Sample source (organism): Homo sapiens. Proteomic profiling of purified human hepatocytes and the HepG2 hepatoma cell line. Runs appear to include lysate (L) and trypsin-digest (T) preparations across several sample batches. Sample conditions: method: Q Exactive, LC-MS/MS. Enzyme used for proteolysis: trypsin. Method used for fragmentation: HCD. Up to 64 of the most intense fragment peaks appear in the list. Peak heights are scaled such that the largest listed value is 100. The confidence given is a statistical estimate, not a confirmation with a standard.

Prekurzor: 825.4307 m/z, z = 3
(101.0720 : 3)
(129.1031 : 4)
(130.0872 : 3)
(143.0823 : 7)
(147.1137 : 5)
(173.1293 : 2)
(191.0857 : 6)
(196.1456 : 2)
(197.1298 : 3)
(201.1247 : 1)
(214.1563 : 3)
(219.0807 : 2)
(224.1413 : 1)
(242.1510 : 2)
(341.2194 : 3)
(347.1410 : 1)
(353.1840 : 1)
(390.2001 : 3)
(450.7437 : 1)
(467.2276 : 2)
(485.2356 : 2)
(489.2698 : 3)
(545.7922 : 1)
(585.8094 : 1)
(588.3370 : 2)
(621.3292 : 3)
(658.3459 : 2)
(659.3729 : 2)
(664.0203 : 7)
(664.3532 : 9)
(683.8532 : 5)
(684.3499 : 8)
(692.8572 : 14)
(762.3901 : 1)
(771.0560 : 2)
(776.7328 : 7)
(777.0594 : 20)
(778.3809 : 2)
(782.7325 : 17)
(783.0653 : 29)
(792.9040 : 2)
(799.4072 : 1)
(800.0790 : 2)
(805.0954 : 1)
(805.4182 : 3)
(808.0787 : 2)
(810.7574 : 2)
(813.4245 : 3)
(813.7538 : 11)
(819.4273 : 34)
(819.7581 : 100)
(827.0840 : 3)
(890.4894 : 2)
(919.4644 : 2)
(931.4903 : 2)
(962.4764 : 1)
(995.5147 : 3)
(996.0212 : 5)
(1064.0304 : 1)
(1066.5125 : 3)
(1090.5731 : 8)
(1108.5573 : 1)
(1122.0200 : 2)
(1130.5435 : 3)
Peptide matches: {"QLQDEMLRRVDAENRLQTMK": 0.90}
Theoretical neutral mass: 2473.2530 Da; Explained intensity: 55%; Backbone bonds with an ion: 6 of 19; Protein match: Prelamin-A/C (LMNA, P02545); Position in protein: 182-201; Protein's organism: Homo sapiens; Observed mass: 2473.270 Da; Order taken from the database: Q1-L2, Q3-D4, E5-R9, V10-D11, A12-E13, N14-M19
Fragment annotation: a1 (101.07), y1-H2O (129.10), y1-NH3 (130.09), y1 (147.11), a2 (214.16), b2-H2O (224.14), b2 (242.15), b3-NH3 (353.18), b4-H2O (467.23), b4 (485.24), y9^2 (545.79), b9^2 (585.81), b11-H2O^2 (683.85), b11-NH3^2 (684.35), b11^2 (692.86), b13^2 (792.90), precursor-H2O^3 (819.43), precursor-NH3^3 (819.76), y7 (890.49), b15-NH3^2 (919.46), y16^2 (995.51), y16^2 isotope (996.02), y9 (1090.57), y18-NH3^2 (1108.56)